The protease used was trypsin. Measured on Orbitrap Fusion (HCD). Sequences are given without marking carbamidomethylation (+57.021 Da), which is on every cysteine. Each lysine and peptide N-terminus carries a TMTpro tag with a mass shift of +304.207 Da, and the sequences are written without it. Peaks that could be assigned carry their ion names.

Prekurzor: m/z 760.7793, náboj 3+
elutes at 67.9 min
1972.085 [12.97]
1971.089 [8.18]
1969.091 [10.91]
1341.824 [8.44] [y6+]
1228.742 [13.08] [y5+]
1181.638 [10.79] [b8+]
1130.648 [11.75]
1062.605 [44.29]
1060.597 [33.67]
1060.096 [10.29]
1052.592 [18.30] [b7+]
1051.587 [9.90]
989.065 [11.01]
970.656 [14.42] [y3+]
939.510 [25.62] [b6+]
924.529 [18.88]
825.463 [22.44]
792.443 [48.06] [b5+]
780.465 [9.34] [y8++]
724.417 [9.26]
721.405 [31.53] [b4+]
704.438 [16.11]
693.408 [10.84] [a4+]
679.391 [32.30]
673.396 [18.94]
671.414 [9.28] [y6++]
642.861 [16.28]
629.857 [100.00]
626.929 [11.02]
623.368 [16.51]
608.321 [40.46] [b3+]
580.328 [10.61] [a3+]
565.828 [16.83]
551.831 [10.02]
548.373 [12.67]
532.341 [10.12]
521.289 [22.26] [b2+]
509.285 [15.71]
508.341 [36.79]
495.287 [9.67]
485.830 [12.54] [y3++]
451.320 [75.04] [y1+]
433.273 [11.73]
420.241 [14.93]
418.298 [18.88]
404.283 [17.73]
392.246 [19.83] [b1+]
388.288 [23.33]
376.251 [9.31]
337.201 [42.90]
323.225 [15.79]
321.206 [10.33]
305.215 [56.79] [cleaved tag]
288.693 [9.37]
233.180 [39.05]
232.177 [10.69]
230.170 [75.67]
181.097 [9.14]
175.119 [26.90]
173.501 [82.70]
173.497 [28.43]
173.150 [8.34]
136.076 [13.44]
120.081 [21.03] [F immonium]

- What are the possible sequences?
  * SESIAFIEESKK | 99%

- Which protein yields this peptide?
  Nitric oxide synthase 1 (Nos1, P29476), residues 1410 to 1421 (shared; other genes: 1).

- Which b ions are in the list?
  b1, b2, b3, b4, b5, b6, b7 and b8.

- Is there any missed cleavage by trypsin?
  missed=1; after K11.

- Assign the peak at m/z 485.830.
  Peak at m/z 485.830, assigned y3++: the last 3 residues (SKK), charge 2+.